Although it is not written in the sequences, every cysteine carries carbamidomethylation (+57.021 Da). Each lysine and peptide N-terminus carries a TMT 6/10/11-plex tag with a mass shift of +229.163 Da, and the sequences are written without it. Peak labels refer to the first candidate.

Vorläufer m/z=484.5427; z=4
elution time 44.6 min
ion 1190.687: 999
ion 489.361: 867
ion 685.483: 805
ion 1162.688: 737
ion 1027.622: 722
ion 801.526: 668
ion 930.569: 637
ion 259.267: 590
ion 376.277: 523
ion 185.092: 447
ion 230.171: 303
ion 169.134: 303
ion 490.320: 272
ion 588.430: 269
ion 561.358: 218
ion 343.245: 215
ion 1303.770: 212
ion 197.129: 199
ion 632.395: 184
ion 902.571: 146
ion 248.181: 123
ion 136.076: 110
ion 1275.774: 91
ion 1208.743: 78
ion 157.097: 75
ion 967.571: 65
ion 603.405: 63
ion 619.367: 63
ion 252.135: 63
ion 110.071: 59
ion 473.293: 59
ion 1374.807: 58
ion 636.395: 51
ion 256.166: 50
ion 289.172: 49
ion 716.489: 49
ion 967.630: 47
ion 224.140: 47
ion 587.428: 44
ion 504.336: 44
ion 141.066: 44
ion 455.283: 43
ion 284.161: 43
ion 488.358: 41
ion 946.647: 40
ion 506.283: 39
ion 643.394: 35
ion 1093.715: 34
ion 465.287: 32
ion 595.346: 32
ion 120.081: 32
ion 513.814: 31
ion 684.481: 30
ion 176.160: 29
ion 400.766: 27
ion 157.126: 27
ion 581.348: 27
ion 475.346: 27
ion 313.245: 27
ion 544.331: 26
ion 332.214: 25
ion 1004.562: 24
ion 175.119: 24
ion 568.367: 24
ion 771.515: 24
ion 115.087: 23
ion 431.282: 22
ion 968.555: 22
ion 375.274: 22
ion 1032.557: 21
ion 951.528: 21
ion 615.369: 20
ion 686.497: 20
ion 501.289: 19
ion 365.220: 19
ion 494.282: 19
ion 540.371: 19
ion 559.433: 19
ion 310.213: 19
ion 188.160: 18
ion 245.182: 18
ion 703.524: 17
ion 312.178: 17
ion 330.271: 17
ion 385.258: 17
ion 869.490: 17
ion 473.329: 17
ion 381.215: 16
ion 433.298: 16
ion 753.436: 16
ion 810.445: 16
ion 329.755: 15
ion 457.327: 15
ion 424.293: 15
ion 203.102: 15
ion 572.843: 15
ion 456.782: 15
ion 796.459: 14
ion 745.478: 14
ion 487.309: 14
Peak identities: 136.076 is imm(Y); 230.171 is whole tag; 256.166 is internal LAA; 376.277 is y1; 456.782 is b4-H2O²⁺; 473.293 is y2-NH3; 490.320 is y2; 544.331 is y3-NH3; 559.433 is a1; 561.358 is y3; 587.428 is b1; 615.369 is y4-NH3; 632.395 is y4; 686.497 is b2; 745.478 is y5; 801.526 is b3; 902.571 is a4; 930.569 is b4; 1027.622 is b5; 1162.688 is a6; 1190.687 is b6; 1275.774 is a7; 1303.770 is b7; 1374.807 is b8
First choice: KVDEPYLAANK, probability 99%
PTMs: only the fixed ones; Precursor error: -1.5 ppm; Intensity explained: 51%; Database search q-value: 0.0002; Protein: Signal peptidase I S (sipS, P28628); Protein positions: 106-116; Protein's organism: Bacillus subtilis; Neutral mass: 1934.142 Da; Order taken from the database: none

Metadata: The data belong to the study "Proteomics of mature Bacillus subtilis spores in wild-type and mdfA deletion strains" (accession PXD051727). In terms of species, the sample is from Bacillus subtilis PY79. Experimental condition: strain: PY79; material: mature spores; extract: high pH reversed-phase peptide fraction; fraction: 4. The peptides result from digestion with trypsin. Instrument of acquisition: Orbitrap Fusion.